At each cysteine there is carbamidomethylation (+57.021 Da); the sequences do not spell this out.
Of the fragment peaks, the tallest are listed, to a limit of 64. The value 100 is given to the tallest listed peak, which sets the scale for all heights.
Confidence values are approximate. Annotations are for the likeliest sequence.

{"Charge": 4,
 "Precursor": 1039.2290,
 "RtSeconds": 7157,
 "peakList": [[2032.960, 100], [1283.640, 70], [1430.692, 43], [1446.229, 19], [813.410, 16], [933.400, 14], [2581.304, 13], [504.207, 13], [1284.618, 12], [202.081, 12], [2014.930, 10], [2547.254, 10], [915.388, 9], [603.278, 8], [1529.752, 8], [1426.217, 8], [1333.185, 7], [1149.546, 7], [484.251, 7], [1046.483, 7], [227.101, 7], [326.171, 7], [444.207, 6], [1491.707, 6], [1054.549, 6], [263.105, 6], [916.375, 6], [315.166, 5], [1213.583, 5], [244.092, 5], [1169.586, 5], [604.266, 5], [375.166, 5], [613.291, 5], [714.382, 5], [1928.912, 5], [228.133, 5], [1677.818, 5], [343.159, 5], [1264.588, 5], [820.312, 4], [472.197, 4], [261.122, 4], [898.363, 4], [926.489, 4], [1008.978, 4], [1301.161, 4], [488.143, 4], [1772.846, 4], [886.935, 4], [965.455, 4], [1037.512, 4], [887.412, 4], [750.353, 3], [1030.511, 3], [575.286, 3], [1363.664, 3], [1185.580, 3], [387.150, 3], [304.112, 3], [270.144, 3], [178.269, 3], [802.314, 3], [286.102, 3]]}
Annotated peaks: y4 at 484.25, y5 at 613.29, y7 at 813.41, y8 at 926.49, y9 at 1054.55, y10 at 1169.59, y11 at 1283.64, y12 at 1430.69, y13 at 1529.75, y15 at 1772.85, y15^2+ at 886.94, y17 at 2032.96, b2 at 202.08, b3 at 315.17, b4 at 444.21, b7 at 820.31, b8 at 933.40, b9 at 1046.48, y9-NH3 at 1037.51, y17-H2O at 2014.93, b7-H2O at 802.31, b8-H2O at 915.39, b8-NH3 at 916.38, NI internal at 228.13, NE internal at 244.09, PY internal at 261.12, TSD-H2O internal at 286.10, TSD internal at 304.11, LDN internal at 343.16, PYN internal at 375.17, PYNE internal at 504.21, PYNEV internal at 603.28
Plausible peptides:
  SNIECDTLILDNESTSDTIPYNEVFNDQISLEHEAK 0.90
Formula: C176H273N45O69S
Monoisotopic mass: 4152.8957 Da
Precursor mass error: -2.1 ppm
Share of listed intensity explained: 69%
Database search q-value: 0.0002
Precursor neutral mass: 4152.887 Da

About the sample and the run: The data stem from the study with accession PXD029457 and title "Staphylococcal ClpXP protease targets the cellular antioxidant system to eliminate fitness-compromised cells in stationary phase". The sample was sourced from Staphylococcus aureus. The study asks how Staphylococcus aureus maintains population fitness in stationary phase after growth with excess glucose, proposing that acetate-induced protein damage triggers ClpXP-dependent cell death by degrading antioxidant capacity. Proteomes of a clpP mutant and wild type were compared in stationary phase, with three biological replicates per group. The proteins had been digested by trypsin. Spectrometer: Orbitrap Fusion Lumos.